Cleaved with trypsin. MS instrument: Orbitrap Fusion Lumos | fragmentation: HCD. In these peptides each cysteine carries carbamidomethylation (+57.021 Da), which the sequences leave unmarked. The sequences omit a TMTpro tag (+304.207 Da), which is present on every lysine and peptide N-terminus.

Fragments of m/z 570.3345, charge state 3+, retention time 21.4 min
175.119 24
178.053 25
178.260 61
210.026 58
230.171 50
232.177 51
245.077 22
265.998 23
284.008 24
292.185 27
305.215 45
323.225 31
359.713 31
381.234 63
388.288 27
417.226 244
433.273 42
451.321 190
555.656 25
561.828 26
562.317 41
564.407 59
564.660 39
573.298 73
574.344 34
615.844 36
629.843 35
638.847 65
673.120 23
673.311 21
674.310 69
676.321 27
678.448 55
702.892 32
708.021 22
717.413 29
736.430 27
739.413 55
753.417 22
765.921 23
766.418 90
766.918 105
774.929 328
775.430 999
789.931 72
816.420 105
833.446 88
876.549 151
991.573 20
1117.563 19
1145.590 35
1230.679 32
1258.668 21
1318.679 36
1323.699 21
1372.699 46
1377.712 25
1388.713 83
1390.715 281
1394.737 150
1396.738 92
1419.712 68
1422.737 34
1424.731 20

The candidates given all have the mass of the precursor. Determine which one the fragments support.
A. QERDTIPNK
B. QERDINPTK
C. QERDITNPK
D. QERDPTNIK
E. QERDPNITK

Candidate D. Matched b and y ions: 11 for A, 11 for B, 11 for C, 15 for D and 11 for E.

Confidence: secure
Identified fragments:
  417.226 b4^2+
  451.321 y1
  876.549 y5
  816.420 b4-NH3
  833.446 b4
  573.298 b7^2+
  564.407 y2
  678.448 y3
  305.215 whole tag
  433.273 b1
  562.317 b2
  564.660 p-NH3^3+
  1145.590 b7
  629.843 b8^2+
  574.344 y7^2+
  1230.679 a8
  359.713 b3^2+
  1258.668 b8
  991.573 y6